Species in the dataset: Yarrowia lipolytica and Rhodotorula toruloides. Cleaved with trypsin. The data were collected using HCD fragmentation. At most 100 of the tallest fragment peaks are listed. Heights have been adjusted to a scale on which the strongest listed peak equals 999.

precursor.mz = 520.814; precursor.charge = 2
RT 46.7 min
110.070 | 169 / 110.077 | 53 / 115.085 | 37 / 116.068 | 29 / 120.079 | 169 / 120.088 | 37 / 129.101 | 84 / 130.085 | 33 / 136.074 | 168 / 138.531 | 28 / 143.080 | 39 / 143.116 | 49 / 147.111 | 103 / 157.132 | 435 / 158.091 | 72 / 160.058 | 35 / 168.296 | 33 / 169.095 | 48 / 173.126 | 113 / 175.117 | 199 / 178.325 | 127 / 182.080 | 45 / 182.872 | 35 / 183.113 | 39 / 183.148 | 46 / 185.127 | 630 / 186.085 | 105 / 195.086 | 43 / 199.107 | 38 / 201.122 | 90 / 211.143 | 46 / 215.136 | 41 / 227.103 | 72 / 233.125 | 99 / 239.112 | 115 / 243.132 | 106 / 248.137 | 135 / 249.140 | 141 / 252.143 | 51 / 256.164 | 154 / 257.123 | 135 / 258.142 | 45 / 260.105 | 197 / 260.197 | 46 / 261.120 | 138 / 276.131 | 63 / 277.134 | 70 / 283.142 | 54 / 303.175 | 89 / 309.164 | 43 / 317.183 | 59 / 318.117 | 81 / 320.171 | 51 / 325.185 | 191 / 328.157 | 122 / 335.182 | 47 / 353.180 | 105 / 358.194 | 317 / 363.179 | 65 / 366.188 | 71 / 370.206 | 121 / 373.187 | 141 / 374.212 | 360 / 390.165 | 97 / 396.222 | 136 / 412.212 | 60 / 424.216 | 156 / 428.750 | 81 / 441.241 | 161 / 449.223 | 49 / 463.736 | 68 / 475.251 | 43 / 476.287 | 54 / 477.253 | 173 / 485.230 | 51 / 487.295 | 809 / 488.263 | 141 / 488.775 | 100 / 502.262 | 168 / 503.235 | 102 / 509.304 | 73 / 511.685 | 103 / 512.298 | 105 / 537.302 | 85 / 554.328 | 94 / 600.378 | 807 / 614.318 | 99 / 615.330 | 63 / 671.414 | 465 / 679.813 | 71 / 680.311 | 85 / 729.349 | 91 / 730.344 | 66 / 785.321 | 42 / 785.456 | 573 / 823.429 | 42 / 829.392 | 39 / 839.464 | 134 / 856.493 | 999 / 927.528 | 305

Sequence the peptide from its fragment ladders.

Precursor neutral mass is 1039.613 Da (m/z 520.814, charge state 2+).

y-ion ladder, read starting at the C-terminus, from H2O plus a proton (19.018):
y1 175.117: +156.099 = R
y2 303.175: +128.058 = Q
y3 374.212: +71.037 = A
y4 487.295: +113.083 = L/I
y5 600.378: +113.083 = L/I
y6 671.414: +71.036 = A
y7 785.456: +114.042 = N
y8 856.493: +71.037 = A
y9 927.528: +71.035 = A
MH+ - last y ion: 113.09 = L/I

b ladder, read from the N-terminal end, beginning with a proton (1.007):
b2 185.127: +184.120 = possibly A + L/I
b3 256.164: +71.037 = A
b4 370.206: +114.042 = N
b5 441.241: +71.035 = A
b6 554.328: +113.087 = L/I

The assignment is LAANAILAQR, and calculation gives its mass as 1039.614 Da. Caveat: nothing in these steps tells L from I.

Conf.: near certain, 99%
Explained peaks:
115.09: int. AA-28
143.08: int. AA
157.13: a2
158.09: y1-17
175.12: y1
185.13: b2
186.09: int. AN
256.16: b3
257.12: int. AAN
303.18: y2
328.16: int. AANA
353.18: b4-17
370.21: b4
374.21: y3
424.22: b5-17
428.75: y8^2
441.24: b5
487.30: y4
512.30: precursor-17^2
537.30: b6-17
554.33: b6
600.38: y5
671.41: y6
785.46: y7
839.46: y8-17
856.49: y8
927.53: y9